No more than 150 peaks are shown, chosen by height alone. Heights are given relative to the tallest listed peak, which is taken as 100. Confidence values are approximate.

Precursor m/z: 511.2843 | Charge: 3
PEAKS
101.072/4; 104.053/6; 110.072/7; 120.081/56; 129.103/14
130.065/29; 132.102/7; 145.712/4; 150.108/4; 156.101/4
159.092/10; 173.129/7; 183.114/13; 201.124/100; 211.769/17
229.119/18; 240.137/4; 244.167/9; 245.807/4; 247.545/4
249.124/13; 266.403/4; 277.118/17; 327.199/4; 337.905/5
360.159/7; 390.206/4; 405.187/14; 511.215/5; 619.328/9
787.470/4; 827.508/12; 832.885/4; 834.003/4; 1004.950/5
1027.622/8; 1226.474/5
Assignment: DLFETVLNVEKPK
Reliability: 90%
Theoretical neutral mass: 1530.8294 Da
Error: +1.1 ppm
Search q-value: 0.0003
Species: Bacillus subtilis
What each peak is: a2 = 201.124 | imm(F) = 120.081 | b2 = 229.119 | internal FE = 277.118 | y1-H2O = 129.103 | internal FE-CO = 249.124 | y7 = 827.508 | y2 = 244.167 | y9 = 1027.622

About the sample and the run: The sample was taken from Bacillus subtilis subsp. subtilis str. 168. Experimental condition: strain: 168. Proteins were subjected to digestion with trypsin. Instrument used: Q Exactive.